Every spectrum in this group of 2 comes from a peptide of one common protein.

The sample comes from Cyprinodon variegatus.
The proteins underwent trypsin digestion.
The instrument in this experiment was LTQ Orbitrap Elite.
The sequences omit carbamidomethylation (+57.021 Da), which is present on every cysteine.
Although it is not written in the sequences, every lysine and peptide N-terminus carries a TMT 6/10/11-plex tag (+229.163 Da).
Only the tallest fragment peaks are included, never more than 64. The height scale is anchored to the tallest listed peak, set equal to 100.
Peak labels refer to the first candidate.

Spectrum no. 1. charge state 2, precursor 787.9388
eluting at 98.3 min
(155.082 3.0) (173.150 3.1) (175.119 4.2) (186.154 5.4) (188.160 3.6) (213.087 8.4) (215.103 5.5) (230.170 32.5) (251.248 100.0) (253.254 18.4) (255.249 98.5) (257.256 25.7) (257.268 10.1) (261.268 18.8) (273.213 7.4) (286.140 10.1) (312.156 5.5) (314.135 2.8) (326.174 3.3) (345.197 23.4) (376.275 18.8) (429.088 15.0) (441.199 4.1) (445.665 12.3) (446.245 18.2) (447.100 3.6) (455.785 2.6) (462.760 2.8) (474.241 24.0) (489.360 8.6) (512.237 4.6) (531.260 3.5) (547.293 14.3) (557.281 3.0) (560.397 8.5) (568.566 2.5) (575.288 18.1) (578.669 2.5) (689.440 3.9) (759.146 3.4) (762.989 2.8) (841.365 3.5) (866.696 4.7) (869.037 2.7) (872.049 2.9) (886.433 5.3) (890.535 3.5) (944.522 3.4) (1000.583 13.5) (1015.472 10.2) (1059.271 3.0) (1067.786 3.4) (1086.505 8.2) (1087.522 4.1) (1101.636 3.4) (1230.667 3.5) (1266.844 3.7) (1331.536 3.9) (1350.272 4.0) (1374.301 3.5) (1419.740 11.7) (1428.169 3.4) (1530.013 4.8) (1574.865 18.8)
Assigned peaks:
ion	m/z
y1	376.275
y2	489.360
y3	560.397
y4	689.440
y7	1000.583
y8	1101.636
y9	1230.667
b1	345.197
b2	474.241
b3	575.288
b6	886.433
b7	1015.472
b8	1086.505
b3-H2O	557.281
a2	446.245
a3	547.293
p	1574.865
internal PDV	312.156
internal TPD	314.135
internal PDVE	441.199
internal PDVEA	512.237
cleaved tag	230.170
Hits:
- DETPDVEAIK, confident

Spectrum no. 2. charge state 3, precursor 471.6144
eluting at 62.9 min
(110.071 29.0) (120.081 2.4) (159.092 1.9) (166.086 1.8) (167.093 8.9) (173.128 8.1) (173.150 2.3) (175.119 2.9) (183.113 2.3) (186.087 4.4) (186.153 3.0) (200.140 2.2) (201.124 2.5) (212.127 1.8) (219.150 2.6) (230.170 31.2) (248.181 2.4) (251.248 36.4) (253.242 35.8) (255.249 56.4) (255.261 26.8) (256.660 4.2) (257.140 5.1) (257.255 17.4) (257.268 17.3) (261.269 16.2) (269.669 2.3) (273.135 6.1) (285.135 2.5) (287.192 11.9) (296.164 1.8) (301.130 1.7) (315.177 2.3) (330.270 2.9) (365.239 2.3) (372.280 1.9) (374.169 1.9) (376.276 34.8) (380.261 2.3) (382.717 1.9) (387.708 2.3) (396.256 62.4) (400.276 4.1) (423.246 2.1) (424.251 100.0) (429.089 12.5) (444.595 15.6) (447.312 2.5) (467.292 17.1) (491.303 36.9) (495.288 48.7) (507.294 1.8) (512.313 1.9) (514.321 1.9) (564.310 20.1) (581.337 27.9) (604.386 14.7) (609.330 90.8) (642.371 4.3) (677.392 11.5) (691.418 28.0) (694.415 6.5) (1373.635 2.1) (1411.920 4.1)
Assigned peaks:
ion	m/z
y1	376.276
y2	491.303
y3	604.386
y4	691.418
b1	287.192
b2	424.251
b3	495.288
b4	609.330
b4-H2O++	296.164
a2	396.256
a3	467.292
a4	581.337
internal IS-CO	173.128
internal IS-H2O	183.113
internal AN	186.087
internal IS	201.124
imm. H	110.071
cleaved tag	230.170
Hits:
- GHANISIDK, confident

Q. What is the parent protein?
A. Solute carrier organic anion transporter family member (A0A3Q2DKZ7).

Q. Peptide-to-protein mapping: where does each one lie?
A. DETPDVEAIK (141-150), GHANISIDK (669-677).

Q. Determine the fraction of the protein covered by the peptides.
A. In residues: 19 of 688, or 3%.